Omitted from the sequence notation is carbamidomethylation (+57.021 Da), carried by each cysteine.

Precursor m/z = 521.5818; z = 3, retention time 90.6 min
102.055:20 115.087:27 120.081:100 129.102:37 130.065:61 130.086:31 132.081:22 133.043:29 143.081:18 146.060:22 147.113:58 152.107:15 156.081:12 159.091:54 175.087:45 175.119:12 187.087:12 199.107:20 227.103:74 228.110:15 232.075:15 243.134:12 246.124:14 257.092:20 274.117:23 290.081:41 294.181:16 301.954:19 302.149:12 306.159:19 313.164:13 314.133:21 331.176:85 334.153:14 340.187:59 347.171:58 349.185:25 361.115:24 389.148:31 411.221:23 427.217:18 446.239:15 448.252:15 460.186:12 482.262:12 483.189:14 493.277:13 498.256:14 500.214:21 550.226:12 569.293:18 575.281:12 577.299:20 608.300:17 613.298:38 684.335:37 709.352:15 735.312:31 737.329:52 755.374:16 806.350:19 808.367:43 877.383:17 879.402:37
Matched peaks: 147.113 (y1), 349.185 (y2), 448.252 (y3), 577.299 (y4), 737.329 (y5), 808.367 (y6), 879.402 (y7), 274.117 (b2), 500.214 (b4), 613.298 (b5), 684.335 (b6), 755.374 (b7), 129.102 (y1-H2O), 130.086 (y1-NH3), 331.176 (y2-H2O), 246.124 (a2), 314.133 (int(SPE)), 340.187 (int(PEL)), 361.115 (int(ACE)), 389.148 (int(CEV)), 411.221 (int(PELA)), 427.217 (int(SPEL)), 460.186 (int(ACEV)), 482.262 (int(PELAA)), 102.055 (imm. E), 133.043 (imm. C(cam)), 159.091 (imm. W)
Suggested sequence: WSPELAAACEVW[Oxidation]K
Confidence: fairly high, 90%
Other contenders: none
Error: +0.0 ppm
Intensity explained: 49%
Bond coverage: 10 of 12
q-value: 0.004
Protein: Ribulose bisphosphate carboxylase large chain (rbcL, O03042)
Location: 451-463
Protein's organism: Arabidopsis thaliana
Order not shown by the fragments: W1-S2, P3-E4

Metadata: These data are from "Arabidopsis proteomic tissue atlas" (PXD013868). Sample species: Arabidopsis thaliana. Conditions of this sample: strain: Columbia-0; genotype: wild type. Proteolytic enzyme: trypsin. Fragmentation was carried out by HCD, with Q Exactive HF as the instrument.